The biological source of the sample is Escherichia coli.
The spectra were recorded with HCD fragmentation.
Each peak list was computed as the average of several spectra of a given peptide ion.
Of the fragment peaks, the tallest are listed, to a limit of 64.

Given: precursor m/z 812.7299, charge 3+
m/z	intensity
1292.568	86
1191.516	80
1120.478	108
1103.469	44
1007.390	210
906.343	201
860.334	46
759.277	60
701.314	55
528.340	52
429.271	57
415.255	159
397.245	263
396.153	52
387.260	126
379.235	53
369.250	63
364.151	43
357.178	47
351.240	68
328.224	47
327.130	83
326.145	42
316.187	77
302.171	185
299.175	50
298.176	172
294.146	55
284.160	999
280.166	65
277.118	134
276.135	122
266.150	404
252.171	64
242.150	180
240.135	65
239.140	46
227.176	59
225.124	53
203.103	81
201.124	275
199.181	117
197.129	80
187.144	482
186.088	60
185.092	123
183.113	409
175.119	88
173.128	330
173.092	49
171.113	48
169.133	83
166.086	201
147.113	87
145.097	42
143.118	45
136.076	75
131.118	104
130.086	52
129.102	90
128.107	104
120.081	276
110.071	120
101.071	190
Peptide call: VTTIIQGGTSSVTALTGSTEESQF with a sodium ion in place of a proton (+21.982 Da); the site is not settled
Confidence in the match: 90%
Source protein: Isocitrate lyase (aceA, P0A9G6) | Location: 411-434
Fragment assignments:
y1: 166.086
y2: 294.146
y8: 906.343
y9: 1007.390
y10: 1120.478
y11: 1191.516
y12: 1292.568
b2: 201.124
b3: 302.171
b4: 415.255
b5: 528.340
y2-H2O: 276.135
y2-NH3: 277.118
y3-NH3: 364.151
b2-H2O: 183.113
b3-H2O: 284.160
b4-H2O: 397.245
a2: 173.128
a4: 387.260
int(TA-CO): 145.097
int(TA): 173.092
int(TT-H2O): 185.092
int(QG): 186.088
int(II-CO): 199.181
int(TT): 203.103
int(II): 227.176
int(IQ): 242.150
int(TTI-H2O): 298.176
int(IQG): 299.175
int(TTI): 316.187
int(TII): 328.224
int(TTII): 429.271
Imm-Q: 101.071
Imm-F: 120.081